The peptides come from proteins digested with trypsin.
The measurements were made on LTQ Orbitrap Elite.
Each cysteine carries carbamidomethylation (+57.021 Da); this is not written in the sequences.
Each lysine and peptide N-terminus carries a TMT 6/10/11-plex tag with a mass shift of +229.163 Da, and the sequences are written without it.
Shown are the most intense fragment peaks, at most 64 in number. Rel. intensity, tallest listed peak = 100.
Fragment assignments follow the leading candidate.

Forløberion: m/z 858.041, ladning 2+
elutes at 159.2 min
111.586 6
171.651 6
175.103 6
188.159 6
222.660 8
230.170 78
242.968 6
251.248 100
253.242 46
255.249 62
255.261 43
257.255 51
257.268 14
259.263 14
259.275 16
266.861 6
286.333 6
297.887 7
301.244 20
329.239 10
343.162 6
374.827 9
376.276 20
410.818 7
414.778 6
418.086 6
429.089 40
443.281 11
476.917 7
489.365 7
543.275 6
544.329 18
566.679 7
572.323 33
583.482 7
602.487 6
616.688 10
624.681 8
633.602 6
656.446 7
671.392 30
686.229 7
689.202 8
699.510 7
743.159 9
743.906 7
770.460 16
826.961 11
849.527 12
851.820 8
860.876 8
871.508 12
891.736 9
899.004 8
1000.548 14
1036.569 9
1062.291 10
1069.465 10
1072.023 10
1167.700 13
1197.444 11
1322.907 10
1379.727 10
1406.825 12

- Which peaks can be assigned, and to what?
  230.170: whole tag | 572.323: b3+ | 671.392: b4+ | 301.244: a1+ | 376.276: y1+ | 544.329: a3+ | 770.460: b5+ | 1000.548: b7+ | 871.508: b6+ | 849.527: p-NH3++ | 443.281: b2+ | 329.239: b1+ | 343.162: int. NEV

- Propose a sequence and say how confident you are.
  VNEVVTELIIK (0.99)

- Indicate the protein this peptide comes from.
  Fatty-acid amide hydrolase 1 (A0A3Q2CBK4), residues 351 to 361.